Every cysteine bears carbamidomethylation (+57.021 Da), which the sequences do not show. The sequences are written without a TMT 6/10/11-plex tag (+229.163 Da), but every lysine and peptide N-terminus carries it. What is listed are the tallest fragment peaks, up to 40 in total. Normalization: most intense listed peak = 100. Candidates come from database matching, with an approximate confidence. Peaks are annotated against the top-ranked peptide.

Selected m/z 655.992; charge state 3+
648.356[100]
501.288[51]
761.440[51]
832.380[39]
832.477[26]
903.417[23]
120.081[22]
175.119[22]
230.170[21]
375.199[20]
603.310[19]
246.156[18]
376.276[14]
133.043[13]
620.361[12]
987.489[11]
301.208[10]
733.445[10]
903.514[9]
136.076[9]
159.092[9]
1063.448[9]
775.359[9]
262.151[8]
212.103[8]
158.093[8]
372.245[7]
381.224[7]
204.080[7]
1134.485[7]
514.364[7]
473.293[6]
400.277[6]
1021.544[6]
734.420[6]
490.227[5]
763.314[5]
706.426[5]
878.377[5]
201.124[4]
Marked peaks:
| m/z | ion |
|---|---|
| 175.119 | y1 +R |
| 246.156 | y2 +A |
| 375.199 | y3 +E |
| 490.227 | y4 +D |
| 603.310 | y5 +L |
| 775.359 | y7 +GD |
| 832.380 | y8 +G |
| 903.417 | y9 +A |
| 1063.448 | y10 +C |
| 1134.485 | y11 +A |
| 301.208 | b1 +A |
| 372.245 | b2 +A |
| 501.288 | b3 +E |
| 648.356 | b4 +F |
| 761.440 | b5 +L |
| 832.477 | b6 +A |
| 903.514 | b7 +A |
| 158.093 | y1-NH3 |
| 473.293 | a3 |
| 620.361 | a4 |
| 733.445 | a5 |
| 120.081 | F immonium |
| 133.043 | C(cam) immonium |
| 230.170 | cleaved tag |
Putative IDs:
1. AAEFLAACAGGDLDEAR | 99%
PTMs: only the fixed ones | Molecular formula: C80[13C]4H133N22[15N]O29S | Theoretical neutral mass: 1964.9465 Da | Explained intensity: 82% | Cleavages seen: 15 of 16 | Observed mass: 1964.954 Da | Order taken from the database: G11-D12

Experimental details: The sample was taken from Mus musculus. Sample details: material: spinal cord, Triton X-100 insoluble fraction; extract: 0.5% Triton X-100 insoluble fraction. Digestion enzyme: trypsin. Note that the instrument was Orbitrap Fusion Lumos.